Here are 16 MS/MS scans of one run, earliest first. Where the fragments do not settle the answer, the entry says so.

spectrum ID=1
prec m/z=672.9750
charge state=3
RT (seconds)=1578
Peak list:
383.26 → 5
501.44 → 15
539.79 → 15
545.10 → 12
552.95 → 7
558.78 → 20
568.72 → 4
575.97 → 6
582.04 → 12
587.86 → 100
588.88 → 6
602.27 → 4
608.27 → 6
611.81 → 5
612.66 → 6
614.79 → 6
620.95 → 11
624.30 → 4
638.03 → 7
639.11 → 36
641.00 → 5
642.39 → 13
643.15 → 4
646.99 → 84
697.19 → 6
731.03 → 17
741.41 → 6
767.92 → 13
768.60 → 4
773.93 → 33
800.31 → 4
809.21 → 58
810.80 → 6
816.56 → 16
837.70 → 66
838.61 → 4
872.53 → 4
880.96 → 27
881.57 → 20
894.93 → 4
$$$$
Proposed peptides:
#1 [Formyl]-EVSGPNETSSPGSEKPSGSR	35%
Fragment ions: y18+++ = 587.86; y17++ = 837.70; y16++ = 809.21; y13++ = 639.11; y18++ = 880.96; y17+++ = 558.78; y16+++ = 539.79; y10++ = 501.44; y11++ = 545.10; b7 = 741.41; b4-H2O = 383.26

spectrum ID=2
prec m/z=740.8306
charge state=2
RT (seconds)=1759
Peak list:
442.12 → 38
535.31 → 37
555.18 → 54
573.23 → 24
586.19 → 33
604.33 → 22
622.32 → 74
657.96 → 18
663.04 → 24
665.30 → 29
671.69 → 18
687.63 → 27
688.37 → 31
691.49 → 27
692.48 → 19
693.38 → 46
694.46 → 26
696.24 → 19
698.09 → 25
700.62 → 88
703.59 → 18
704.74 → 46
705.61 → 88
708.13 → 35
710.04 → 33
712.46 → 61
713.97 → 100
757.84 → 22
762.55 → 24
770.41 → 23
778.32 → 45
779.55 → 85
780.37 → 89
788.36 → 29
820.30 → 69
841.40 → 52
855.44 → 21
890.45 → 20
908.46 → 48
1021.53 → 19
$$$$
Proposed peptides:
#1 [Formyl]-TADGSLQSASSEGSR	55%
#2 TADGS[Formyl]LQSASSEGSR	25%
The peaks do not settle the modification site.
Fragment ions for the leading candidate: y8 = 780.37; y6 = 622.32; b9-H2O = 841.40; y9 = 908.46; y7 = 693.38; b5-H2O = 442.12; y5 = 535.31; b8 = 788.36; y7 isotope = 694.46; b6 = 573.23; b8-H2O = 770.41; y6-H2O = 604.33; y9-H2O = 890.45; y10 = 1021.53

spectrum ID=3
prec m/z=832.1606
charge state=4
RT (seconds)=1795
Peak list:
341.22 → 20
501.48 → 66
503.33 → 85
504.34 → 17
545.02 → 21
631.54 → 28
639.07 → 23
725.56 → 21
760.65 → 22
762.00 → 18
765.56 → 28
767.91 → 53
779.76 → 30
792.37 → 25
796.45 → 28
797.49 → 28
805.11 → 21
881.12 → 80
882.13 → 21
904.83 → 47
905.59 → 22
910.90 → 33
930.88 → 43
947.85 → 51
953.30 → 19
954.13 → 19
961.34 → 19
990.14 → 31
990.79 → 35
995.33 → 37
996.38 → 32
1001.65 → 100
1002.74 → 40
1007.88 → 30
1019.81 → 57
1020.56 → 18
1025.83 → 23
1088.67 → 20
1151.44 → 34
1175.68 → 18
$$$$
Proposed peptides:
#1 [Formyl]-IQAQQQATKPSKEVSGPNETSSPGSEKPSGSR	85%
Mass error: -1.5 ppm
Cleavages seen: 16 of 31
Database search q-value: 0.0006
Species: Mus musculus
Fragment ions: y10 = 1001.65; y5 = 503.33; y18++ = 881.12; y10++ = 501.48; y30+++ = 1019.81; y23+++ = 767.91; y19++ = 930.88; y10 isotope = 1002.74; y20++ = 995.33; y23++ = 1151.44; y27+++ = 910.90; y6 = 631.54; b7 = 796.45; b19++ or b9 = 1025.83; y13++ = 639.07; y7 or y15++ = 760.65; y11++ = 545.02; b6 = 725.56; y11 = 1088.67; b3 = 341.22; b18++ = 961.34; y12 = 1175.68; y5 isotope = 504.34

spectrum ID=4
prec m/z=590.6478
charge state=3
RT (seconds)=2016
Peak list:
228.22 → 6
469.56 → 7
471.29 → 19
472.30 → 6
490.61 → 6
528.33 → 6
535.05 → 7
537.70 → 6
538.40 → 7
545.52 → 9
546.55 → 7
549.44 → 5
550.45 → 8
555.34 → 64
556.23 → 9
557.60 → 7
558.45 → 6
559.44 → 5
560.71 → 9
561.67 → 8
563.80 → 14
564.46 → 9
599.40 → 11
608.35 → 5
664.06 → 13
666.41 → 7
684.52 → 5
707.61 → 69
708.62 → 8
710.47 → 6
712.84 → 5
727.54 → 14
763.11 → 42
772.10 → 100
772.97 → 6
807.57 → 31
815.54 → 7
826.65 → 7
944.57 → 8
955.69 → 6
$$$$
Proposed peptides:
#1 [Formyl]-KAESEELEVQKPQVK	75%
#2 K[Formyl]AESEELEVQKPQVK	15%
The peaks do not settle the modification site.
Species: Mus musculus
Fragment ions for the leading candidate: y13++ = 772.10; y12++ = 707.61; b5-H2O = 555.34; b13++ = 763.11; y14++ = 807.57; y4 = 471.29; y6 = 727.54; y11++ = 664.06; y5 or y10++ = 599.40; b5-H2O isotope = 556.23; b8 = 944.57; y9++ = 535.05; y7 = 826.65; b7 = 815.54; y4 isotope = 472.30; y8 = 955.69; y6-NH3 = 710.47

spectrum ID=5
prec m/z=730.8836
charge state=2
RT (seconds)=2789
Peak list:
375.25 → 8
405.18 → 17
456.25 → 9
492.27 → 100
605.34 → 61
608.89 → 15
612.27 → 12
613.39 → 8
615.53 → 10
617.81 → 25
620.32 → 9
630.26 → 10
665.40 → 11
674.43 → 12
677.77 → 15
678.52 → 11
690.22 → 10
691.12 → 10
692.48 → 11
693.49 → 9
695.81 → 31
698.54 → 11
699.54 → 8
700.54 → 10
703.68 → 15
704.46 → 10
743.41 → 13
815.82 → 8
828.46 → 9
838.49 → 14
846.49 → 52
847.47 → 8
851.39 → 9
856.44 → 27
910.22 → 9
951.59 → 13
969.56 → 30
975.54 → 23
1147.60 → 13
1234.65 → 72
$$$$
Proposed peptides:
#1 ILSD[Carbamidomethyl]EQLLSTER	70%
#2 ILSDE[Carbamidomethyl]QLLSTER	5%
The peaks do not settle the modification site.
Fragment ions for the leading candidate: y4 = 492.27; y10 = 1234.65; y5 = 605.34; y7 = 846.49; b8 = 969.56; b7 = 856.44; y10++ = 617.81; y8 = 975.54; y3 = 405.18; b7-H2O = 838.49; b6 = 743.41; y9 = 1147.60; b8-H2O = 951.59; y11++ = 674.43; y7-H2O or a7 = 828.46; y7 isotope = 847.47

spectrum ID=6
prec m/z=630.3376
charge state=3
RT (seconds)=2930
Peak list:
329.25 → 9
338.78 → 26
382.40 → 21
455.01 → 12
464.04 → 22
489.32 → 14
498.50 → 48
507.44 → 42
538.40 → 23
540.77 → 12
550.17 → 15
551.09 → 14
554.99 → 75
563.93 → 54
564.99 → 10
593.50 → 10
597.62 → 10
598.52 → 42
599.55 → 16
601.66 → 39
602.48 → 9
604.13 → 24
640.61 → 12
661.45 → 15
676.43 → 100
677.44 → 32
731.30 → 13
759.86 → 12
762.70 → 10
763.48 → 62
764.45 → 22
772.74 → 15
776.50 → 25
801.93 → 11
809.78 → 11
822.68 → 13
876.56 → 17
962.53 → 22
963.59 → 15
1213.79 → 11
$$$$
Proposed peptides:
#1 IRH[Carbamidomethyl]VISYSLSPFEQR	30%
#2 [Carbamidomethyl]-IRHVISYSLSPFEQR	10%
The peaks do not settle the modification site.
Fragment ions for the leading candidate: y5 = 676.43; b9-H2O++ or y9-H2O++ = 554.99; y6 = 763.48; y9++ or b9++ = 563.93; b8-H2O++ = 498.50; b8++ = 507.44; b10-H2O++ or y10-H2O++ = 598.52; y5 isotope = 677.44; y6 isotope = 764.45; b7++ = 464.04; b6++ or y6++ = 382.40; y7 = 876.56; y13+++ = 540.77; b7-H2O++ = 455.01; b10 = 1213.79

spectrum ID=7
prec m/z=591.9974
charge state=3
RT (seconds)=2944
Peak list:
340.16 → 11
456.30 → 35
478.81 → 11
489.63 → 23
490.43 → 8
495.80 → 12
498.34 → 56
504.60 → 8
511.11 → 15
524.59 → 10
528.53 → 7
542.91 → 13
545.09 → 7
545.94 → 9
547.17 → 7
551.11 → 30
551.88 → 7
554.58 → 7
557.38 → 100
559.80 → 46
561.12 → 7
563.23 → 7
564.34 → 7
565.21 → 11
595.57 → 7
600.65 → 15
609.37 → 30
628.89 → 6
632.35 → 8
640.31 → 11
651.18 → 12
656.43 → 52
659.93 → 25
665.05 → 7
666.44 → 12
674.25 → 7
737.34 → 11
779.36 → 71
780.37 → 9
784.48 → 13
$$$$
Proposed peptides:
#1 FAR[Methyl]YNLPNQVTPLAR	85%
Mass error: +1.0 ppm
Cleavages seen: 6 of 14
Fragment ions: y5 = 557.38; b6 = 779.36; y9++ = 498.34; y6 = 656.43; b9++ = 559.80; y4 = 456.30; b10++ = 609.37; b11++ = 659.93; y7 = 784.48; b8++ = 495.80; b5 = 666.44; y10-H2O++ = 545.94; b6 isotope = 780.37

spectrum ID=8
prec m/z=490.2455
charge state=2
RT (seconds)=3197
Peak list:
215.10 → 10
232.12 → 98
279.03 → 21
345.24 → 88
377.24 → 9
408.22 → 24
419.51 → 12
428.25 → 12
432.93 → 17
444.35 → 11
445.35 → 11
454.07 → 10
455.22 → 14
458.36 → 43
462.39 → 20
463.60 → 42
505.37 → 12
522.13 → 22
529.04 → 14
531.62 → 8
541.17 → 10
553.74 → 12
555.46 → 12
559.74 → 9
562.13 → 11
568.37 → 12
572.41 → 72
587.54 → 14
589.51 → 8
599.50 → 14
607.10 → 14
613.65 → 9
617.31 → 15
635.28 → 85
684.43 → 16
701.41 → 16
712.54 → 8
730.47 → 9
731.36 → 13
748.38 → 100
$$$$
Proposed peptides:
#1 [Formyl]-SYENLLGR	90%
Mass error: -0.6 ppm
Cleavages seen: 6 of 7
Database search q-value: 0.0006
Fragment ions: b6 = 748.38; y2 = 232.12; y3 = 345.24; b5 = 635.28; y5 = 572.41; y4 = 458.36; b3 = 408.22; b4 = 522.13; b2 = 279.03; y7++ = 432.93; y6-NH3 = 684.43; y6 = 701.41; b5-H2O = 617.31; b6-NH3 = 731.36; y2-NH3 = 215.10

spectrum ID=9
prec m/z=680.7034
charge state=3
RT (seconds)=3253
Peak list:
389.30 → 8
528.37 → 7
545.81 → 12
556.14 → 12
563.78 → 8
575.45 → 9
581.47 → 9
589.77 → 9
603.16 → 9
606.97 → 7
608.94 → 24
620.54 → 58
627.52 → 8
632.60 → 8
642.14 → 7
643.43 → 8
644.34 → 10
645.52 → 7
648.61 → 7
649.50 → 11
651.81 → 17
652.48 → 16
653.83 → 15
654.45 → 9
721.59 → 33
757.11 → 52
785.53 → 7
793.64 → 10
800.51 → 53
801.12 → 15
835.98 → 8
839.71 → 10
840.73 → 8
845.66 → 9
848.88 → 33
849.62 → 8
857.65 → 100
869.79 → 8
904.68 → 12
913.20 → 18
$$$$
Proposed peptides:
#1 [Formyl]-GLQNSASDLRGQLQQLRK	35%
Fragment ions: y15++ = 857.65; y10++ = 620.54; y14++ = 800.51; y13++ = 757.11; y12++ = 721.59; y17+++ = 652.48; y5-H2O = 654.45; b16++ = 869.79; y9++ = 563.78; y6 = 785.53; b5 = 528.37

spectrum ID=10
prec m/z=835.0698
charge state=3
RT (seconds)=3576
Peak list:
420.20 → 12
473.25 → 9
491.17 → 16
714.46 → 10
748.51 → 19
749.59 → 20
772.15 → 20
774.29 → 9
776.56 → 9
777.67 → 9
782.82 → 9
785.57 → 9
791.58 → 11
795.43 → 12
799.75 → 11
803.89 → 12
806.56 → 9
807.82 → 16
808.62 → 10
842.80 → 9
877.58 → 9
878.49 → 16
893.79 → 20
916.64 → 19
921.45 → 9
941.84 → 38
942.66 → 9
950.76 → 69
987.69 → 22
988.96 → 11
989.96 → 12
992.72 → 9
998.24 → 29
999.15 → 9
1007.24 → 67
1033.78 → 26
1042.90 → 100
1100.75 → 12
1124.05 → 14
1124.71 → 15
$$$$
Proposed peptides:
#1 [Formyl]-NNYALNTAATYAEPYRPVQYR	35%
Fragment ions: y18++ = 1042.90; y16++ = 950.76; y17++ = 1007.24; y15++ = 893.79; y12++ = 772.15; b4 = 491.17; y13++ = 807.82; y19++ = 1124.05; b3 = 420.20; b4-H2O = 473.25; b16++ = 921.45

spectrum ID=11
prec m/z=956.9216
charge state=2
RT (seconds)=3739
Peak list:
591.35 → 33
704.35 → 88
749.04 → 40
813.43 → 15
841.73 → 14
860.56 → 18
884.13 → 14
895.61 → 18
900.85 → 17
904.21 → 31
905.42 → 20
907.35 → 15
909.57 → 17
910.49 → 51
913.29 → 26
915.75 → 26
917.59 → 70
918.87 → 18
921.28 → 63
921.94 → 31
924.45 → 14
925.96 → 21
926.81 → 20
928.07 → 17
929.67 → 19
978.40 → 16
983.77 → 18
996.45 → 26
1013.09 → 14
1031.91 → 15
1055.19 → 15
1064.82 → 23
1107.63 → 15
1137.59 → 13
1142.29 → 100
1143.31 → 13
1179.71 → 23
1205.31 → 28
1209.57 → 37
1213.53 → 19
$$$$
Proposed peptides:
#1 [Formyl]-SDGEGPYDFGGVLTNSNR	65%
#2 S[Formyl]DGEGPYDFGGVLTNSNR	10%
The peaks do not settle the modification site.
Fragment ions for the leading candidate: y6 = 704.35; y9 = 917.59; y14++ = 749.04; b12 = 1209.57; y5 = 591.35; b9 = 996.45; y11 = 1179.71; y8 = 860.56; b9-H2O = 978.40; y15++ = 813.43

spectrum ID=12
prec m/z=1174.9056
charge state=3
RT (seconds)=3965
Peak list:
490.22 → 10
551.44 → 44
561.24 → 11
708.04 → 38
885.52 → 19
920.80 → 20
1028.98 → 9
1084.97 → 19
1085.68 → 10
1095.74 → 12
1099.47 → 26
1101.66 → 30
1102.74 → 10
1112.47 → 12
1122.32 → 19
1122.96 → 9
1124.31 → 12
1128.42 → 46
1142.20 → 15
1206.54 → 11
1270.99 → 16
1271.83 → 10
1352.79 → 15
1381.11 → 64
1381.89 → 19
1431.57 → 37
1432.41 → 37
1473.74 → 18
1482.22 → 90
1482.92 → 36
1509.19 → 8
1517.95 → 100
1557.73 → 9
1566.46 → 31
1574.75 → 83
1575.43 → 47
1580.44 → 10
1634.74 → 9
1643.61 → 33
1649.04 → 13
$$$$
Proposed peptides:
#1 [Formyl]-LPHNATTGYEELLSEAGPAEPTDSSGALQGGLRR	35%
Fragment ions: y31++ = 1574.75; y27++ = 1381.11; y11++ = 551.44; y14++ = 708.04; y28++ = 1431.57; b29++ = 1482.92; y11 = 1101.66; y19++ or y27+++ = 920.80; y22++ = 1084.97; y25++ = 1270.99; y32+++ = 1095.74; b10 = 1112.47; b5 = 561.24; y24++ = 1206.54; b4 = 490.22; y11 isotope = 1102.74; y21++ = 1028.98

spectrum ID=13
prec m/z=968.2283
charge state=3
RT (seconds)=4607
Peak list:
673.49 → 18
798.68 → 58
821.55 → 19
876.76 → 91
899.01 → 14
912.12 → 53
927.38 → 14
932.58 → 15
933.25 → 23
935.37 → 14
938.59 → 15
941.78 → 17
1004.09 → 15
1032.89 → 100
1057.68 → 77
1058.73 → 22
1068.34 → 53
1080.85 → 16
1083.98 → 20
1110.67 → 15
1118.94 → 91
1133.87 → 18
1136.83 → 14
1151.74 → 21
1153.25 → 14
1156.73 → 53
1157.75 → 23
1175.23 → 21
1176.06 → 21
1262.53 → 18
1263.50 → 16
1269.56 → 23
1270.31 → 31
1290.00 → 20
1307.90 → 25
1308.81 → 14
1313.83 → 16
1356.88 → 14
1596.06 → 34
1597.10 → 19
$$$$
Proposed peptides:
#1 VGGINLLTAGALAGVPAASLVTPADVIK[Carbamidomethyl]TR	30%
#2 VGGINLLTAGALAGVPAASLVTPAD[Carbamidomethyl]VIKTR	5%
The peaks do not settle the modification site.
Fragment ions for the leading candidate: y21++ = 1032.89; y17++ = 876.76; y23++ = 1118.94; y9 = 1057.68; y15++ = 798.68; y22++ = 1068.34; y18++ = 912.12; y10 = 1156.73; y15 = 1596.06; b15 = 1307.90; y10 isotope = 1157.75; y9 isotope = 1058.73; y24++ = 1175.23; b13 = 1151.74; b9-H2O or y25+++ = 821.55; y15 isotope = 1597.10; y5 = 673.49; y20++ = 1004.09; y8-H2O = 938.59; b15 isotope = 1308.81; y12 = 1356.88; y29+++ = 935.37

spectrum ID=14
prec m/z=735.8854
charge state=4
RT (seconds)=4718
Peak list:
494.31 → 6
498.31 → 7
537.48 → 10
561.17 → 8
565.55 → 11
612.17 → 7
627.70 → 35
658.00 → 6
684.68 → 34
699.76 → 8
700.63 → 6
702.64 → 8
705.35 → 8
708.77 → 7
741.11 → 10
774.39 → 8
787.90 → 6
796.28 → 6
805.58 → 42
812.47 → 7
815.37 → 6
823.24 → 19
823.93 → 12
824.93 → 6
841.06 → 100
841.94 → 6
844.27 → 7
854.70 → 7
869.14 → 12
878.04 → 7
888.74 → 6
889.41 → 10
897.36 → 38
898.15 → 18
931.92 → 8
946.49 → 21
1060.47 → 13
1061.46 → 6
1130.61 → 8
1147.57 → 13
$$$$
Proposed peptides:
#1 KQEIIK[Carbamidomethyl]VTEQLIEAISNGDFESYTK	25%
#2 KQEIIKVTE[Carbamidomethyl]QLIEAISNGDFESYTK	15%
#3 K[Carbamidomethyl]QEIIKVTEQLIEAISNGDFESYTK	15%
#4 KQE[Carbamidomethyl]IIKVTEQLIEAISNGDFESYTK	10%
The peaks do not settle the modification site.
Fragment ions for the leading candidate: b14++ = 841.06; b13++ = 805.58; b15++ = 897.36; b16+++ or b10++ = 627.70; b11++ = 684.68; y8 = 946.49; y10 = 1147.57; y9 = 1060.47; b12++ = 741.11; b13+++ = 537.48; y7 = 889.41; y6 = 774.39; b14+++ = 561.17; y4 = 498.31; y9 isotope = 1061.46; b15-H2O++ = 888.74

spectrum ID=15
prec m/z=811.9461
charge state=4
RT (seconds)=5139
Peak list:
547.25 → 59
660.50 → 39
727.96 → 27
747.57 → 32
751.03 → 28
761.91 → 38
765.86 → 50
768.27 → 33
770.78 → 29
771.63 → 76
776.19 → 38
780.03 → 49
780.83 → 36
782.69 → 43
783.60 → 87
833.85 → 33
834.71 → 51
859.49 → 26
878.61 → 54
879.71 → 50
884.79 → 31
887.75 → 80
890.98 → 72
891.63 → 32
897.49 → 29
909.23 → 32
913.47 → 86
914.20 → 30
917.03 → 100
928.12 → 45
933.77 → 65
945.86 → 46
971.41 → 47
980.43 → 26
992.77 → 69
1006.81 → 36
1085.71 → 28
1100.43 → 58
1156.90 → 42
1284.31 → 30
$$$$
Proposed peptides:
#1 NLDIE[Carbamidomethyl]RPTYTNLNRLISQIVSSITASLR	15%
#2 NLD[Carbamidomethyl]IERPTYTNLNRLISQIVSSITASLR	10%
#3 [Carbamidomethyl]-NLDIERPTYTNLNRLISQIVSSITASLR	10%
The peaks do not settle the modification site.
Fragment ions for the leading candidate: b16++ = 992.77; y9 = 933.77; y5 = 547.25; b18++ = 1100.43; y8 = 834.71; b19++ = 1156.90; y6 = 660.50; y26+++ = 1006.81; b21+++ = 833.85; y7 = 747.57; b22-H2O++ = 1284.31; b18-H2O+++ = 727.96

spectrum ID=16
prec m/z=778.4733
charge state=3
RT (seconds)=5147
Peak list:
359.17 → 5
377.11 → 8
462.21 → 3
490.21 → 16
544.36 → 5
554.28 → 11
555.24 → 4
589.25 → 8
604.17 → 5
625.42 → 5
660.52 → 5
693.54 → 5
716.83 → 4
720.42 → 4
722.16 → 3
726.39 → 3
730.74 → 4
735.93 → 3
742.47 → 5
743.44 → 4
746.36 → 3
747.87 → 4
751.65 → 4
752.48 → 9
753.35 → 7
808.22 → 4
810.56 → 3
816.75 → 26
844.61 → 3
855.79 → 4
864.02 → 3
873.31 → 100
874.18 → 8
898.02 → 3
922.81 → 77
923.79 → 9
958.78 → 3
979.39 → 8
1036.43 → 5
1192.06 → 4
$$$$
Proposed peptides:
#1 [Formyl]-FSNLVLQALLVLLKKAPPQGR	80%
#2 FS[Formyl]NLVLQALLVLLKKAPPQGR	5%
The peaks do not settle the modification site.
Fragment ions for the leading candidate: y16++ = 873.31; y17++ = 922.81; y15++ = 816.75; b4 = 490.21; y5 = 554.28; y14++ = 752.48; b3 = 377.11; b5 = 589.25; y6 = 625.42; b3-H2O = 359.17; y12++ = 660.52; y5 isotope = 555.24; a4 = 462.21

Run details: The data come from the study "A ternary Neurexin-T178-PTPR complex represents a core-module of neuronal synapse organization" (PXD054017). Species listed for the study: Mus musculus and Rattus norvegicus. Recorded for this sample: material: brain membrane fraction; treatment: affinity purification with anti-RTN4R; method: Orbitrap Elite, CID top10. enzyme=trypsin. Expect fragment mass errors of up to 0.5 m/z.